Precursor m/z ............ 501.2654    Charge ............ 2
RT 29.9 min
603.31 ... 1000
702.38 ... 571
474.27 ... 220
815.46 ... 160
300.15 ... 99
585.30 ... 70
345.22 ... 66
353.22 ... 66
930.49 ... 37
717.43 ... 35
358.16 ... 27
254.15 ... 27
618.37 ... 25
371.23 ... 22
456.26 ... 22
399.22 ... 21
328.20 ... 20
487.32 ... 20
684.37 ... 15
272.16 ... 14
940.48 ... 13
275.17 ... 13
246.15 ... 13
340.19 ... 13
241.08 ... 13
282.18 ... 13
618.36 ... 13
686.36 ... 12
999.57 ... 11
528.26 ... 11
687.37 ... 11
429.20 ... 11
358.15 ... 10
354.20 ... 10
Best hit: ADLVEEVAR
ID confidence: 0.99
Modifications: none | Formula: C42H72N12O16 | Error: -2.7 ppm | Explained intensity: 89% | Protein match: Phenylalanine--tRNA ligase beta subunit (pheT, Q9A9E5) | Location: 460-468 | Order not shown by the fragments: A8-R9
Ions assigned: y2 at 246.15; a3 at 272.16; b3 at 300.15; y3-NH3 at 328.20; y3 at 345.22; internal-VEE at 358.16; a4 at 371.23; b4 at 399.22; internal-EEVA at 429.20; y4-H2O at 456.26; y4 at 474.27; b5 at 528.26; y5-H2O at 585.30; y5 at 603.31; y6-H2O at 684.37; y6 at 702.38; y7 at 815.46; y8 at 930.49

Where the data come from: The sample originates from Caulobacter vibrioides NA1000. The study examines how Caulobacter vibrioides delivers copper to its aa3-type and cbb3-type cytochrome c oxidases, including the roles of the FixI ATPase, the PccA chaperone, CtaG and the outer membrane receptor TccA. Label-free proteomics compared whole-cell proteomes of wild type and Cu-trafficking or oxidase mutants, and of cells grown aerobically or microaerobically in PYE medium. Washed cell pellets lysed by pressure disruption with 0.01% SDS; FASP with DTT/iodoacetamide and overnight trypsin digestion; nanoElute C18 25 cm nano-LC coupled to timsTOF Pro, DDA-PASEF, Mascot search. Sample conditions: strain: NA1000; material: whole cells. The peptides result from digestion with trypsin. The peptides were measured on timsTOF Pro.